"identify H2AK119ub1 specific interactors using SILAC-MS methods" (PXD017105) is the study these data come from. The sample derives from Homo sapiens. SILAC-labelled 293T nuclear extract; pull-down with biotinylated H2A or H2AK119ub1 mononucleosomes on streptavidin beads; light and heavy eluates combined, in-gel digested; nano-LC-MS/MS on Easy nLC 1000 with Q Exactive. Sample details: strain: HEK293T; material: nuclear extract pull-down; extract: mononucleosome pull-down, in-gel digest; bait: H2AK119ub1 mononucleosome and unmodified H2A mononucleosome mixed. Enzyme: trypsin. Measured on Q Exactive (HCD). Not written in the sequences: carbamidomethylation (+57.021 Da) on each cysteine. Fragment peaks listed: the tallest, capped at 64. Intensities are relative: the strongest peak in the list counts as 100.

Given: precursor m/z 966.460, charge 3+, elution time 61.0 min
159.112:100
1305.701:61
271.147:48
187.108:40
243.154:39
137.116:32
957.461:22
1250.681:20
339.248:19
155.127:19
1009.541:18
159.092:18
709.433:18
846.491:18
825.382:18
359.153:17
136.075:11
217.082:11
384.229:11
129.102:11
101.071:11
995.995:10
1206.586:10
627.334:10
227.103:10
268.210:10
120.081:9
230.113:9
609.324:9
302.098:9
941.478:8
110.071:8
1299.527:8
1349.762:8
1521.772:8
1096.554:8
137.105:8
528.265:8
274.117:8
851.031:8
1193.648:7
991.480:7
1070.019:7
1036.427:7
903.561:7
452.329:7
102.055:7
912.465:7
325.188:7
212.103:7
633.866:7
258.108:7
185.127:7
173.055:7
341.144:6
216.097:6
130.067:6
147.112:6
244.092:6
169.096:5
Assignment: SVGDESWEQTQEGDVGALYHEQLALK[Label:13C(6)15N(2)]
P(correct): 0.90
Formula: C119[13C]6H189N31[15N]2O46
Intensity explained: 54%
Bonds covered: 11 of 25
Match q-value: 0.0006
From protein: Small subunit processome component 20 homolog (UTP20, O75691)
Residues: 783-808
Species: Homo sapiens
Precursor neutral mass: 2896.358 Da
Peak assignments:
imm. Q	101.071
imm. E	102.055
imm. H	110.071
imm. Y	136.075
y1-H2O	137.116
y1	155.127
imm. W	159.092
a2	159.112
b2-H2O	169.096
int(GD)	173.055
int(AL)	185.127
b2	187.108
int(QT-H2O)	212.103
int(ES)	217.082
int(QT)	230.113
int(EQ)	258.108
y2	268.210
int(SW)	274.117
int(GDE)	302.098
y3	339.248
b4-H2O	341.144
b4	359.153
y4	452.329
y6	709.433
y7	846.491
y18-NH3^2	995.995
y8	1009.541
y11	1250.681
y12	1349.762